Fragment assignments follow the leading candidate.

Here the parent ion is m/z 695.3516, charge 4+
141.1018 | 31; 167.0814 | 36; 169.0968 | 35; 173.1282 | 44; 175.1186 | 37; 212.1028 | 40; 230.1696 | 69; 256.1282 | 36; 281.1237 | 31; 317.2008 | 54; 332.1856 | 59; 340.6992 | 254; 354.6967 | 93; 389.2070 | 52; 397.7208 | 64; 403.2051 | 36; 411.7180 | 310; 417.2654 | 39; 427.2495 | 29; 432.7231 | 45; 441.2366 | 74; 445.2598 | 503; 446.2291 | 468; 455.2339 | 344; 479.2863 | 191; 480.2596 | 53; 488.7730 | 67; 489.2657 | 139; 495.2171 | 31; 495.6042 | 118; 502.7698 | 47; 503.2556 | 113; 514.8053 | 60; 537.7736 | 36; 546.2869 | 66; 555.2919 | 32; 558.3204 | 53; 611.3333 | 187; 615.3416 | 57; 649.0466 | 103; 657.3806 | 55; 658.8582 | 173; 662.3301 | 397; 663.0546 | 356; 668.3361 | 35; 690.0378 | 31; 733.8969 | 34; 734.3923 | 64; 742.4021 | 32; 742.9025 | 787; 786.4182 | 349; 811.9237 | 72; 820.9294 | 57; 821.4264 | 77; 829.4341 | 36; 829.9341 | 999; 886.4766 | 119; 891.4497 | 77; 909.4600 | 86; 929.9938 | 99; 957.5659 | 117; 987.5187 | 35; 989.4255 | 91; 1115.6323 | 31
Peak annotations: internal PA-CO 141.1018 | internal PA 169.0968 | y1 175.1186 | internal PN 212.1028 | intact tag 230.1696 | internal SPA 256.1282 | b1 317.2008 | a2 417.2654 | b2-H2O 427.2495 | b2 445.2598 | y7++ 479.2863 | y13+++ 495.6042 | y5 503.2556 | y8++ 514.8053 | y9++ 558.3204 | b4-H3PO4 611.3333 | y10++ 615.3416 | y11++ 658.8582 | y13-H2O++ 733.8969 | y13-NH3++ 734.3923 | y13++ 742.9025 | y14++ 786.4182 | y15-H2O++ 820.9294 | y15-NH3++ 821.4264 | y15++ 829.9341 | y16++ 886.4766 | b7-H3PO4 909.4600 | y17++ 929.9938 | y7 957.5659 | b7-H2O 989.4255 | y9 1115.6323
Call: [TMT6plex]-SQPS[Phospho]PNSISSPASNSAPK[TMT6plex]PSSGR
Chance of being right: 0.99
Modifications: a TMT 6/10/11-plex tag on the N-terminus, phosphorylation on S4 and a TMT 6/10/11-plex tag on K18 | Elemental formula: C107[13C]8H191N32[15N]2O43P | Theoretical neutral mass: 2777.3751 Da | Mass error: +0.8 ppm | Protein match: PDZ and LIM domain protein 5b isoform 2 (pdlim5b, Q7ZVC1) | Protein positions: 182-204 | Protein's organism: Danio rerio | Measured neutral mass: 2777.377 Da | Order not fixed by the main ion series: P3-N6, P11-A12, P17-K18, P19-G22

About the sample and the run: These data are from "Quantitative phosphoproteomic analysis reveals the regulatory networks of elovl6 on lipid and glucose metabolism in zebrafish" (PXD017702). Sample: Danio rerio. Liver lysis in 8 M urea, trypsin digestion, TMT labelling and pooling, high-pH reverse-phase fractionation into 6 fractions, IMAC phosphopeptide enrichment; nanoLC (EASY-nLC 1000) Q Exactive Plus DDA, HCD. Sample details: material: liver; extract: IMAC phosphopeptide enrichment; tmt mix: wild type and elovl6 knockout livers. Digestion of the proteins employed trypsin. MS instrument: Q Exactive Plus | fragmentation: HCD.